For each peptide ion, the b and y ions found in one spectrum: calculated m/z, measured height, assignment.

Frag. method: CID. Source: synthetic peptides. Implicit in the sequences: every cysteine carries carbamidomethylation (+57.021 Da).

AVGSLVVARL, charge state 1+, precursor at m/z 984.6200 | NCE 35
Mz=288.203, rel=1, assignment=y2
Mz=315.166, rel=2, assignment=b4
Mz=359.240, rel=3, assignment=y3
Mz=428.250, rel=19, assignment=b5
Mz=458.309, rel=5, assignment=y4
Mz=527.319, rel=29, assignment=b6
Mz=557.377, rel=8, assignment=y5
Mz=626.387, rel=15, assignment=b7
Mz=670.461, rel=9, assignment=y6
Mz=697.424, rel=8, assignment=b8
Mz=757.493, rel=7, assignment=y7
Mz=814.515, rel=8, assignment=y8
Mz=853.525, rel=100, assignment=b9
Mz=913.583, rel=3, assignment=y9

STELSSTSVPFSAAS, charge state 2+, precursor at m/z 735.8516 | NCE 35
Mz=248.124, rel=1, assignment=y3
Mz=318.130, rel=5, assignment=b3
Mz=335.156, rel=2, assignment=y4
Mz=431.214, rel=10, assignment=b4
Mz=482.225, rel=5, assignment=y5
Mz=518.246, rel=14, assignment=b5
Mz=579.277, rel=100, assignment=y6
Mz=605.278, rel=6, assignment=b6
Mz=678.346, rel=37, assignment=y7
Mz=706.325, rel=12, assignment=b7
Mz=765.378, rel=22, assignment=y8
Mz=793.357, rel=17, assignment=b8
Mz=866.425, rel=14, assignment=y9
Mz=892.426, rel=53, assignment=b9
Mz=953.457, rel=21, assignment=y10
Mz=989.479, rel=1, assignment=b10
Mz=1040.490, rel=28, assignment=y11
Mz=1136.547, rel=3, assignment=b11
Mz=1153.573, rel=5, assignment=y12
Mz=1223.579, rel=3, assignment=b12
Mz=1282.616, rel=1, assignment=y13
Mz=1294.616, rel=2, assignment=b13

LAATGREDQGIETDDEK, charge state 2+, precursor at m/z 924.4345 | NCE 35
Mz=276.155, rel=10, assignment=y2
Mz=357.213, rel=1, assignment=b4
Mz=391.182, rel=13, assignment=y3
Mz=414.235, rel=1, assignment=b5
Mz=471.736, rel=1, assignment=b9^2
Mz=500.246, rel=1, assignment=b10^2
Mz=506.209, rel=6, assignment=y4
Mz=570.336, rel=4, assignment=b6
Mz=575.249, rel=1, assignment=y10^2
Mz=607.257, rel=21, assignment=y5
Mz=621.310, rel=2, assignment=b12^2
Mz=671.833, rel=2, assignment=b13^2
Mz=699.378, rel=6, assignment=b7
Mz=717.821, rel=5, assignment=y12^2
Mz=729.347, rel=1, assignment=b14^2
Mz=736.300, rel=24, assignment=y6
Mz=746.332, rel=4, assignment=y13^2
Mz=796.855, rel=8, assignment=y14^2
Mz=814.405, rel=100, assignment=b8
Mz=832.374, rel=30, assignment=y15^2
Mz=849.384, rel=81, assignment=y7
Mz=851.382, rel=4, assignment=b16^2
Mz=867.892, rel=3, assignment=y16^2
Mz=906.405, rel=77, assignment=y8
Mz=942.464, rel=15, assignment=b9
Mz=999.485, rel=11, assignment=b10
Mz=1034.464, rel=19, assignment=y9
Mz=1112.569, rel=44, assignment=b11
Mz=1149.491, rel=6, assignment=y10
Mz=1241.612, rel=44, assignment=b12
Mz=1278.533, rel=4, assignment=y11
Mz=1342.660, rel=8, assignment=b13
Mz=1434.634, rel=1, assignment=y12
Mz=1457.687, rel=35, assignment=b14
Mz=1491.656, rel=3, assignment=y13
Mz=1572.714, rel=68, assignment=b15
Mz=1592.703, rel=2, assignment=y14
Mz=1663.741, rel=1, assignment=y15
Mz=1701.756, rel=13, assignment=b16

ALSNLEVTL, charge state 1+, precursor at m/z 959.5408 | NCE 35
Mz=332.218, rel=1, assignment=y3
Mz=386.203, rel=2, assignment=b4
Mz=461.261, rel=2, assignment=y4
Mz=499.287, rel=15, assignment=b5
Mz=574.345, rel=2, assignment=y5
Mz=628.330, rel=30, assignment=b6
Mz=688.388, rel=2, assignment=y6
Mz=727.398, rel=100, assignment=b7
Mz=775.420, rel=11, assignment=y7
Mz=828.446, rel=97, assignment=b8
Mz=888.504, rel=2, assignment=y8